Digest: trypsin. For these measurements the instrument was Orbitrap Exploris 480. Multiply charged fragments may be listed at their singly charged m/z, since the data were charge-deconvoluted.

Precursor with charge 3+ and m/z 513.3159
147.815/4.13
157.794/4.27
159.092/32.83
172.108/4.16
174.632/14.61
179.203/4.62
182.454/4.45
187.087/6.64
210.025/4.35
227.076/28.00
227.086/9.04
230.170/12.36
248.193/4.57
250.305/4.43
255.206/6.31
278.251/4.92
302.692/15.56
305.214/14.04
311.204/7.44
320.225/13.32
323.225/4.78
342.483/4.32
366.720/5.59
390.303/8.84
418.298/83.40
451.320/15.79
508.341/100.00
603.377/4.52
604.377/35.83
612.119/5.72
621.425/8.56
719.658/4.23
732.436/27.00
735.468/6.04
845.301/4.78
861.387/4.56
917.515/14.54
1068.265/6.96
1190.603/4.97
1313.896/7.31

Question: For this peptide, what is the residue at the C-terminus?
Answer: Lysine, i.e. K.

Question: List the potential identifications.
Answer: (tmtpro)-IWQANIGK(tmtpro) (confident)

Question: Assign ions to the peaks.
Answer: imm W (159.092) | tag ion (305.214) | a1+ (390.303) | b1+ (418.298) | y1+ (451.320) | y2+ (508.341) | b2+ (604.377) | y3+ (621.425) | b3+ (732.436) | y4+ (735.468) | b5+ (917.515)

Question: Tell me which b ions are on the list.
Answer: b1, b2, b3 and b5.

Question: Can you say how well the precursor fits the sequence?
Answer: By calculation the m/z is 513.3164, which means an error of -1.0 ppm.